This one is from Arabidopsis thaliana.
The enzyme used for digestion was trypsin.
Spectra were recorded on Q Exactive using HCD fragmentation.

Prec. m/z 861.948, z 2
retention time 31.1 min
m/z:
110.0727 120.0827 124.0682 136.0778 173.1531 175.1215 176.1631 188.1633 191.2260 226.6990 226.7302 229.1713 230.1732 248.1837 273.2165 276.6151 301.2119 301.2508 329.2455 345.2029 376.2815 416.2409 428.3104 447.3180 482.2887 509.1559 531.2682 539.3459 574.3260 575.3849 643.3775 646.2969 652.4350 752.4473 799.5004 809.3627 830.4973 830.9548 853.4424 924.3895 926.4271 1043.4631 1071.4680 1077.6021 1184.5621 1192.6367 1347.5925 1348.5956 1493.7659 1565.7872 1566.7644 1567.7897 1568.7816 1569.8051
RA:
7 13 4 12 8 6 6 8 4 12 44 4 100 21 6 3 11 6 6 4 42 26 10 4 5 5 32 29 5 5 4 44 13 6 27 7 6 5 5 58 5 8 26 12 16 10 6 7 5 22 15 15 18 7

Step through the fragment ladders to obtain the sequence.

The precursor is at m/z 861.948, its charge is 2+, and its neutral mass is 1721.881 Da.

Starting from water plus a proton (19.018), the y series reads from the C-terminus:
y1 376.2815: +357.2637 = K(+229.16)
y2 539.3459: +163.0644 = Y
y3 652.4350: +113.0891 = L/I
y4 799.5004: +147.0654 = F
y6 1077.6021: +278.1017 = a gap that could be D + Y, or F + M
y7 1192.6367: +115.0346 = D
End of the y ladder to MH+: 530.25 = a gap that could be D + W, after taking off the terminal +229.16

Beginning at a proton (1.007), read the b ions from the N-terminus:
b1 301.2119: +300.2046 = A with the terminal +229.16
b2 416.2409: +115.0290 = D
b3 531.2682: +115.0273 = D
b4 646.2969: +115.0287 = D
b5 809.3627: +163.0658 = Y
b6 924.3895: +115.0268 = D
b7 1071.4680: +147.0785 = F
b8 1184.5621: +113.0941 = L/I
From: last b ion; to: whole peptide (MH+ - H2O); difference: 520.32 = a gap that could be K(+229.16) + Y

It matches (tmt)-ADDDYDFLYK(tmt), which is 1721.855 Da by calculation. The steps do not tell L from I, so the letters chosen there are not shown by the ladders.

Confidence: 0.99
What each peak is:
- 230.1732: whole tag
- 924.3895: b(6)
- 646.2969: b(4)
- 376.2815: y(1)
- 531.2682: b(3)
- 539.3459: y(2)
- 799.5004: y(4)
- 1071.4680: b(7)
- 416.2409: b(2)
- 1184.5621: b(8)
- 652.4350: y(3)
- 120.0827: imm. F
- 1077.6021: y(6)
- 136.0778: imm. Y
- 301.2119: b(1)
- 1192.6367: y(7)
- 1043.4631: a(7)
- 1348.5956: b(9) M+1
- 809.3627: b(5)
- 273.2165: a(1)
- 1347.5925: b(9)
- 853.4424: precursor-NH3^2
- 509.1559: int. DDDY